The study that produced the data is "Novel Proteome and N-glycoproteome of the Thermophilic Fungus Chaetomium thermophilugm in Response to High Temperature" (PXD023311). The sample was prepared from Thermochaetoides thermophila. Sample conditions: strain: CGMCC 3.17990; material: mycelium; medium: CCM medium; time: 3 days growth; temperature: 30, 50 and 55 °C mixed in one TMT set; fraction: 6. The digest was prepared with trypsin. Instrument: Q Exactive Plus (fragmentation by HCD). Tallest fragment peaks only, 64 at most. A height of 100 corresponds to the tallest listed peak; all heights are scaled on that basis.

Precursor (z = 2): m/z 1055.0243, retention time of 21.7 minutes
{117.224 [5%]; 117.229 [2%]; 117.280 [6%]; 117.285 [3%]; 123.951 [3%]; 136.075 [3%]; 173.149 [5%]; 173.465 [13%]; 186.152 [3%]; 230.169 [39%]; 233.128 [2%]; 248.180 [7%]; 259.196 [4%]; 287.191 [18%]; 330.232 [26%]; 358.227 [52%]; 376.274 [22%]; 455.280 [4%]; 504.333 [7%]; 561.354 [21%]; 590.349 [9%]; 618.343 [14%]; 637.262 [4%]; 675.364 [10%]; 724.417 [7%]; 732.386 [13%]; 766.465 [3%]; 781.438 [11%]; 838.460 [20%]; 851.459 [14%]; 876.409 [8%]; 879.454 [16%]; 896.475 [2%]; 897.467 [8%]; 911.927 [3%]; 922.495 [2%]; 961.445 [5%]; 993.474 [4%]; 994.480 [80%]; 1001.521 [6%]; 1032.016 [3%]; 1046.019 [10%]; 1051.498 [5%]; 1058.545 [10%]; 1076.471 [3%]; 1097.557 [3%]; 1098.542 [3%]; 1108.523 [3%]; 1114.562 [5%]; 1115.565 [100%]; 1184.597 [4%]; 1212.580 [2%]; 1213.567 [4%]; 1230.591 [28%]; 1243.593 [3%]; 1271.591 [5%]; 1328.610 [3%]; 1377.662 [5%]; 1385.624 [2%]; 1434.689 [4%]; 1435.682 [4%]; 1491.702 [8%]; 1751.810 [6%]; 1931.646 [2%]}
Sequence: [+229.1629]-GAPYGGFN[+0.9840]GGYGGYGQK[+229.1629]
Estimated confidence: 99%
Next best: none close
Modified residues: a TMT 6/10/11-plex tag on the N-terminus, deamidation on N8 and a TMT 6/10/11-plex tag on K17; Formula: C91[13C]8H139N21[15N]2O28; Calculated mass: 2108.0369 Da; Mass error: -1.4 ppm; Intensity explained: 86%; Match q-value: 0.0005; From protein: DNA-binding protein hexbp-like protein (CTHT_0063610, G0SEG0); Species: Chaetomium thermophilum; Precursor neutral mass: 2108.034 Da
Peaks accounted for: y1 (376.274); y2 (504.333); y3 (561.354); y4 (724.417); y5 (781.438); y6 (838.460); y7 (1001.521); y8 (1058.545); y9 (1115.565); y10 (1230.591); y11 (1377.662); y12 (1434.689); y13 (1491.702); y15 (1751.810); y15^2 (876.409); y16^2 (911.927); b1 (287.191); b2 (358.227); b3 (455.280); b4 (618.343); b5 (675.364); b6 (732.386); b7 (879.454); b8 (994.480); b9 (1051.498); b10 (1108.523); b11 (1271.591); b12 (1328.610); b13 (1385.624); y9-NH3 (1098.542); y10-NH3 (1213.567); a1 (259.196); a2 (330.232); a4 (590.349); a7 (851.459); a11 (1243.593); precursor-H2O^2 (1046.019); int(PYGGFN[+0.9840]) (637.262); imm(Y) (136.075); whole tag (230.169); y12 iso1 (1435.682)